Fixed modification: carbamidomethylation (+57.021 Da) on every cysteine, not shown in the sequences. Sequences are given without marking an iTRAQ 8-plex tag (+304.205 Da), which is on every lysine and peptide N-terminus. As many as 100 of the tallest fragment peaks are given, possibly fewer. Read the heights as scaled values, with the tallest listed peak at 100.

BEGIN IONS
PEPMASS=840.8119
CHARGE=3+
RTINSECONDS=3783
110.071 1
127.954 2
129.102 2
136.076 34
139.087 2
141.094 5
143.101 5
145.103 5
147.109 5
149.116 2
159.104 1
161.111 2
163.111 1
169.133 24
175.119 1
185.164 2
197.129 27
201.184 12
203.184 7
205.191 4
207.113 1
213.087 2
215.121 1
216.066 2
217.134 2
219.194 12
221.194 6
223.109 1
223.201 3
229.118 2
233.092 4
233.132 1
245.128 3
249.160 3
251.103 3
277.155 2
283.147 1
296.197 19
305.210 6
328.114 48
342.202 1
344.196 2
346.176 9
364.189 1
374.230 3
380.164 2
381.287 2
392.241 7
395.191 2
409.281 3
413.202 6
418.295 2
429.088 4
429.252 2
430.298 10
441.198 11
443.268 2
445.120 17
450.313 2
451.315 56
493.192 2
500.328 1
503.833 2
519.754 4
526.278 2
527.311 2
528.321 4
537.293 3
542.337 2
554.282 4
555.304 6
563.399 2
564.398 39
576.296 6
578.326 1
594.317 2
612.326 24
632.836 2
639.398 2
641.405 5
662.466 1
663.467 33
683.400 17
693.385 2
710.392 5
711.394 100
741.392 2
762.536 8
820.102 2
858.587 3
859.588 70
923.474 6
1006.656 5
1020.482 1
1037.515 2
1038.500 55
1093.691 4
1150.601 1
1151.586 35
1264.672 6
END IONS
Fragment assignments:
y1: 451.315
y2: 564.398
y3: 663.467
y4: 762.536
y5: 859.588
y5²⁺: 430.298
y6: 1006.656
y6²⁺: 503.833
y7: 1093.691
y16³⁺: 710.392
b1: 392.241
b2: 555.304
b3: 612.326
b4: 711.394
b6: 923.474
b7: 1038.500
b8: 1151.586
b9: 1264.672
b2-H2O: 537.293
b3-H2O: 594.317
b4-H2O: 693.385
b7-H2O: 1020.482
a2: 527.311
a4: 683.400
VP-CO internal: 169.133
VP internal: 197.129
PD internal: 213.087
FP-CO internal: 217.134
YS-CO internal: 223.109
DL internal: 229.118
YS-H2O internal: 233.092
FP internal: 245.128
LY-CO internal: 249.160
YS internal: 251.103
LY internal: 277.155
PVV internal: 296.197
PDD internal: 328.114
DLL internal: 342.202
FPV internal: 344.196
LYS-H2O internal: 346.176
LYS internal: 364.189
PVVI internal: 409.281
PDDL internal: 441.198
FPVV internal: 443.268
PDDLL internal: 554.282
imm Y: 136.076
cleaved tag: 305.210
Candidates:
#1 SYGVPDDLLYSFPVVIK - 99%
Modifications: only the fixed ones
Chemical formula: C106[13C]14H186N24[15N]2O32
Error: +0.1 ppm
Share of listed intensity explained: 81%
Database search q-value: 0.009
Termini: one end was not made by the enzyme
Residues whose order the peaks leave open: P5-D6

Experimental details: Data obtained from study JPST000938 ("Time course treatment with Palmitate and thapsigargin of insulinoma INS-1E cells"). organism=Rattus rattus. Sample conditions: material: INS-1E insulinoma cells; strain: INS-1E. Digestion enzyme: trypsin. Which instrument and fragmentation? LTQ Orbitrap Velos and HCD.